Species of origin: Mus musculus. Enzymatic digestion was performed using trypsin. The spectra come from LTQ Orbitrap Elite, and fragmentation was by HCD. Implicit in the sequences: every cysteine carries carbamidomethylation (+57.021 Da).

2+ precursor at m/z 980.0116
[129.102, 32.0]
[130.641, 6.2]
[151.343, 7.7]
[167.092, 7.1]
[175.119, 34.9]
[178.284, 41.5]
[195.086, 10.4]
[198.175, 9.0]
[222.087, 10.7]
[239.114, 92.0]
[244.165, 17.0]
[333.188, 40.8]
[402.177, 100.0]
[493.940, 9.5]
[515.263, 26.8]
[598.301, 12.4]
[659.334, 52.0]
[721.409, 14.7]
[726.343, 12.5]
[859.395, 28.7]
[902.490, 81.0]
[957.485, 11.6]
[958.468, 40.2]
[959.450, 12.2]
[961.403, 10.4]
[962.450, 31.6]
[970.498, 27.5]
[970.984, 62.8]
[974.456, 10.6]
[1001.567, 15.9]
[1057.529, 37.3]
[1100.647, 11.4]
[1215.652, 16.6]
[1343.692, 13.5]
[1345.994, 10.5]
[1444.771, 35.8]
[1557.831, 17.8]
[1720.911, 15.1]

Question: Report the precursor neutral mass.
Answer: Take the m/z, subtract 1.00728, multiply what remains by 2, and you get 1958.009 Da.

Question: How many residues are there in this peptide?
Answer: 18 residues.

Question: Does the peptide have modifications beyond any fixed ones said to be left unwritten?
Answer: None.

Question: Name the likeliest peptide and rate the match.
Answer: THYLTQDVVPSTSASKPK
Confidence: confident
Other possibilities: -

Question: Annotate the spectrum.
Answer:
ion	m/z
y2	244.17
y9	902.49
y10	1001.57
y11	1100.65
y12	1215.65
y13	1343.69
y14	1444.77
y15	1557.83
y16	1720.91
b2	239.11
b3	402.18
b4	515.26
b7	859.40
b8	958.47
b9	1057.53
y1-H2O	129.10
b5-H2O	598.30
b6-H2O	726.34